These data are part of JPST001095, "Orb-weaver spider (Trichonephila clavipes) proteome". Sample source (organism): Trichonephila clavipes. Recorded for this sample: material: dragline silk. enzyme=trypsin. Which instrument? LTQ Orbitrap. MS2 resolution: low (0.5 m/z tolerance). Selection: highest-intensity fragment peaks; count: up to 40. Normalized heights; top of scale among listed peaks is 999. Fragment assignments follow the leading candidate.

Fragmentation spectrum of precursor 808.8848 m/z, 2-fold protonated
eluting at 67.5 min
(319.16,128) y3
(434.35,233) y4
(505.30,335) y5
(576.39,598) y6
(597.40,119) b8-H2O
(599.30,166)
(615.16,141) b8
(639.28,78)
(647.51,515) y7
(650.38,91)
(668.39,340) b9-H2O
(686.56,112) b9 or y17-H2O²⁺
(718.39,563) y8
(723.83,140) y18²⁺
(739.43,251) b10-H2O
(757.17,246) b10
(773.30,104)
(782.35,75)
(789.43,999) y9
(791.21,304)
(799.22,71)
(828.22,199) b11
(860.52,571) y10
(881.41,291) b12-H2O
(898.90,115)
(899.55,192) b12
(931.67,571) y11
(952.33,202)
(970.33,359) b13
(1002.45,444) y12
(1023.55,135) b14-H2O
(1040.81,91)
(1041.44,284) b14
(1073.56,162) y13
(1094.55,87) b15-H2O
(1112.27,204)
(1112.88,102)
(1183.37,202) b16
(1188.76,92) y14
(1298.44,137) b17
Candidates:
#1 GLGGGSDAAAAAAAAADSGR - 0.99
PTMs: none; Neutral mass: 1615.755 Da; Cleavage: one end was not made by the enzyme; Stretches of unproven order: G1-L2, G3-S6, S18-R20